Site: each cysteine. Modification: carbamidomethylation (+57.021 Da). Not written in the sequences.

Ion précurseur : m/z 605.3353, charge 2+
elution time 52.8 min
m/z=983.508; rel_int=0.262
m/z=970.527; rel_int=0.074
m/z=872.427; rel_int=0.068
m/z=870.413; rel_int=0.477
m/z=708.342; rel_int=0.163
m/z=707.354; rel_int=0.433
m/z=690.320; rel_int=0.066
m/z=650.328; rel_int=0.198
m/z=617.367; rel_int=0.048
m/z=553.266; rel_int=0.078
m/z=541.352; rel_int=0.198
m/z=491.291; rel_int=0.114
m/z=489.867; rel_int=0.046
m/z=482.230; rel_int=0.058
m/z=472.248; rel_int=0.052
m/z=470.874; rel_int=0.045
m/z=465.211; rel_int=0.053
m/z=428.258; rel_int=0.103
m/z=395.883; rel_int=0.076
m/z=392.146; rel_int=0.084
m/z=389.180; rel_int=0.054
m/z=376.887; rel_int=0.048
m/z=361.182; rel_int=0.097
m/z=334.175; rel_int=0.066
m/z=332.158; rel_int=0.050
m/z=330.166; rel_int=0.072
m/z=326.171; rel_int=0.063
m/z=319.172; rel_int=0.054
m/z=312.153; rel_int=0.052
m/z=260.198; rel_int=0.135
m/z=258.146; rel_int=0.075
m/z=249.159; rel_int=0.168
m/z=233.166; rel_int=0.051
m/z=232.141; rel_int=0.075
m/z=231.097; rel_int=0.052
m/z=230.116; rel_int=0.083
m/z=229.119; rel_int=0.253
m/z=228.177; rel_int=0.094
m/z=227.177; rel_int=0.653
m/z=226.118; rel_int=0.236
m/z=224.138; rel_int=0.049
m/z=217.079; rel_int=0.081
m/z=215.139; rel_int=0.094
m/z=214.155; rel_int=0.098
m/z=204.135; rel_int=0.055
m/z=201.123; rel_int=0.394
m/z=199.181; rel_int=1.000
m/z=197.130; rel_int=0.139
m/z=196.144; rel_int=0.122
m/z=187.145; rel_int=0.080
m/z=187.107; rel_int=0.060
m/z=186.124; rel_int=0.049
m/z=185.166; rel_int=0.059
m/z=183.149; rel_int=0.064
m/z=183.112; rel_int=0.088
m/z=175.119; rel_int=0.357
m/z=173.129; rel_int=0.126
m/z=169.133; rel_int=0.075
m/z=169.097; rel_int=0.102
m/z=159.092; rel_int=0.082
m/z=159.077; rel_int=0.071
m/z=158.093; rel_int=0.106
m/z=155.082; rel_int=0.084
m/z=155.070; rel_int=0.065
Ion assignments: 175.119 y1+ +R, 232.141 y2+ +G, 319.172 y3+ +S, 482.230 y4+ +Y, 553.266 y5+ +A, 650.328 y6+ +P, 707.354 y7+ +G, 870.413 y8+ +Y, 983.508 y9+ +I, 227.177 b2+ +II, 158.093 y1-NH3+, 465.211 y4-NH3+, 690.320 y7-NH3+, 199.181 a2+, 155.082 GP internal, 169.097 PA internal, 226.118 GPA internal, 334.175 IYG internal, 389.180 YGPA internal
Top candidate: IIIYGPAYSGR, 99%
PTMs: none
Chemical formula: C57H88N14O15
Mass error: +0.6 ppm
Share of listed intensity explained: 51%
Bond coverage: 9 of 10
Neutral mass: 1208.656 Da
Stretches of unproven order: none

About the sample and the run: Organism(s): Homo sapiens. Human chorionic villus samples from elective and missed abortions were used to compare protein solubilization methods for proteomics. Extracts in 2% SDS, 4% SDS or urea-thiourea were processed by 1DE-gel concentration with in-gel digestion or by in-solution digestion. Conditions of this sample: material: chorionic villus. Proteins were subjected to digestion with trypsin. The mass spectrometer used for acquisition was Q Exactive.